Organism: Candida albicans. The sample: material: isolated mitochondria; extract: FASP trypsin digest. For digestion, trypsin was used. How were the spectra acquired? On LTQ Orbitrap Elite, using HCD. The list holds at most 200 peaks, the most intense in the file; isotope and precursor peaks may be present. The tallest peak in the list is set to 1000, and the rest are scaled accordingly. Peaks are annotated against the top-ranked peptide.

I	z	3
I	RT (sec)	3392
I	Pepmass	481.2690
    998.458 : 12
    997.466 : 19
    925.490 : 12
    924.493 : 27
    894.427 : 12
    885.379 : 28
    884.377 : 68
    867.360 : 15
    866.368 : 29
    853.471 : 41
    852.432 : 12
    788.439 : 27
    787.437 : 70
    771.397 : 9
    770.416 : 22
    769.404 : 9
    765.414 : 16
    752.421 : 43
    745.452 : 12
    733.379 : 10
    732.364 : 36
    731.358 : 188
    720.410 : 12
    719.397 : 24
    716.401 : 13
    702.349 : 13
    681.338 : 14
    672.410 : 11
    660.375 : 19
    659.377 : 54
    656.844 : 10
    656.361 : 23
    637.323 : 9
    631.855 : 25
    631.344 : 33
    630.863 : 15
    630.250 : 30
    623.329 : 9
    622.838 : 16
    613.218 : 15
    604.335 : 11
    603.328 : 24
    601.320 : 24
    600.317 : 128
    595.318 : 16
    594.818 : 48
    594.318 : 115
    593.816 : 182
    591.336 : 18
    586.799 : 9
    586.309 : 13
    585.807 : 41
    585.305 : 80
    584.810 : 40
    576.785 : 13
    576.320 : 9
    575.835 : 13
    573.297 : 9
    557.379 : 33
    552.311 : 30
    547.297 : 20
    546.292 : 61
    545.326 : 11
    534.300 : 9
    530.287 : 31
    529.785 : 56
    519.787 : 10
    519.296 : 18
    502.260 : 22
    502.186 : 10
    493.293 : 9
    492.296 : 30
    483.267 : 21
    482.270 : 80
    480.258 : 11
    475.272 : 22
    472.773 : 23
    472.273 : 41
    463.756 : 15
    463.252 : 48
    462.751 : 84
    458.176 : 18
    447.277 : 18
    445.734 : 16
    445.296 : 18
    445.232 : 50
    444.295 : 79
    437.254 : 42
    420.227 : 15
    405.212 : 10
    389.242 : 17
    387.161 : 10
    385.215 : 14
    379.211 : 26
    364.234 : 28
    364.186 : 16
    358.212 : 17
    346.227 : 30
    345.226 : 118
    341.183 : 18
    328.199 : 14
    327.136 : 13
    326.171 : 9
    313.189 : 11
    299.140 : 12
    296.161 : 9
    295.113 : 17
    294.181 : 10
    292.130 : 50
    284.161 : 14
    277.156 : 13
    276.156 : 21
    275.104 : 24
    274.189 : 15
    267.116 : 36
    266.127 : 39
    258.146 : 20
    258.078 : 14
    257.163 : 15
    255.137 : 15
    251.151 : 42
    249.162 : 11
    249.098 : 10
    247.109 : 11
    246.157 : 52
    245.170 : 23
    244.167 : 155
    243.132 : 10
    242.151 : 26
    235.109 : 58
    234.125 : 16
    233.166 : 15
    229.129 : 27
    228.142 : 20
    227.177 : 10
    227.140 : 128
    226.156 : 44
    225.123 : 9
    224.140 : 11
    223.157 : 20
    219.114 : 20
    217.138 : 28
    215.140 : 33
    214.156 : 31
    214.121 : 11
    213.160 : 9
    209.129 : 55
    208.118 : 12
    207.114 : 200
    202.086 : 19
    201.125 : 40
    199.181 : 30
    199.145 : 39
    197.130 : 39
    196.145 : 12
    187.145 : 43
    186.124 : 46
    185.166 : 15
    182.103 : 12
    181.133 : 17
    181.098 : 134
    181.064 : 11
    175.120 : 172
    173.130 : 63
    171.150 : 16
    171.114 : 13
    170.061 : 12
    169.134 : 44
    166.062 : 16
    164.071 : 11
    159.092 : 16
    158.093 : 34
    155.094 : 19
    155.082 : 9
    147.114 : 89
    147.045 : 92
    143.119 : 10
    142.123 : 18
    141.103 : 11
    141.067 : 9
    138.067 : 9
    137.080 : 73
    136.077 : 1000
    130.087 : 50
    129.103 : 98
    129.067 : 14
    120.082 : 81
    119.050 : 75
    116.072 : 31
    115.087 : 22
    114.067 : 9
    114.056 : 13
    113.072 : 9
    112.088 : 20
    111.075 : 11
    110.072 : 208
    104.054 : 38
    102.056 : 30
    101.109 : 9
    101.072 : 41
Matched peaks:
147.114 y1 +K
244.167 y2 +P
358.212 y3 +N
546.292 y5 +TS
659.377 y6 +I
787.437 y7 +Q
924.493 y8 +H
462.751 y8(2+)
519.296 y9(2+) +L
575.835 y10(2+) +L
292.130 b2 +YQ
405.212 b3 +L
129.103 y1-H2O
130.087 y1-NH3
226.156 y2-H2O
227.140 y2-NH3
341.183 y3-NH3
214.121 y4-H2O(2+)
770.416 y7-NH3
385.215 y7-H2O(2+)
630.863 y11-H2O(2+)
275.104 b2-NH3
765.414 b6-H2O
364.234 internal-LLH
379.211 internal-LHQ
480.258 internal-HQIT
492.296 internal-QLLH
101.072 imm. Q
101.109 imm. K
110.072 imm. H
136.077 imm. Y
111.075 imm. H iso1
137.080 imm. Y iso1
228.142 y2-NH3 iso1
245.170 y2 iso1
463.252 y8(2+) iso1
463.756 y8(2+) iso2
547.297 y5 iso1
660.375 y6 iso1
788.439 y7 iso1
925.490 y8 iso1
Potential peptides:
- YQLLHQITSNPK - 99%
Theoretical neutral mass: 1440.7725 Da
Matched intensity: 36%
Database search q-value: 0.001
Taxon: Candida albicans
Observed mass: 1440.785 Da
Peptide ends: one end was not made by the enzyme
Residues the ladder does not order: Y1-Q2, T8-S9